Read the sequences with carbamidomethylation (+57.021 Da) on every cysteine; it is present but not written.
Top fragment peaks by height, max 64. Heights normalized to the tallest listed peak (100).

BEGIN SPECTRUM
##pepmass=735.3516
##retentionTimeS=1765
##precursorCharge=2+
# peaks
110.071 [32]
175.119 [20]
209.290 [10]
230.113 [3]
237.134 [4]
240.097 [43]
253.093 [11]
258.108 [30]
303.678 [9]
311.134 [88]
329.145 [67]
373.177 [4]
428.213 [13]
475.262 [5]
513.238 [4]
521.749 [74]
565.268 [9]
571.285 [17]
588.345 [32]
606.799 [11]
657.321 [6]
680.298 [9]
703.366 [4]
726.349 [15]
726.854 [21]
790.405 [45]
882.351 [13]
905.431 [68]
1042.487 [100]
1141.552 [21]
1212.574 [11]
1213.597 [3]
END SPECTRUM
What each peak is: [(1042.487, "y9"), (311.134, "b4-18"), (521.749, "y9^2"), (905.431, "y8"), (329.145, "b4"), (790.405, "y7"), (240.097, "b3-18"), (110.071, "H immonium"), (588.345, "y5"), (258.108, "b3"), (726.854, "parent-18^2 iso1"), (1141.552, "y10"), (175.119, "y1"), (571.285, "y10^2"), (726.349, "parent-18^2"), (882.351, "b9"), (428.213, "b5"), (253.093, "internal HD"), (606.799, "y11^2"), (680.298, "b7"), (565.268, "b6"), (657.321, "y12^2"), (475.262, "y4"), (237.134, "internal VH"), (703.366, "y6"), (513.238, "y9-17^2"), (230.113, "a3")]
Proposed peptide: (+27.99)-GATAVHDSDLNSVR (prob. 90%)
Error: -1.4 ppm | Share of listed intensity explained: 95% | Cleavages seen: 10 of 13 | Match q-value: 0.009

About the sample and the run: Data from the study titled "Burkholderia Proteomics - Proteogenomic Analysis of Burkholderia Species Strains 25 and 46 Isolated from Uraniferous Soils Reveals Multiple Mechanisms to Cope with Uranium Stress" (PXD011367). Sample from Burkholderia sp. H5.7(2011). Cleaved with trypsin. Source instrument: Q Exactive.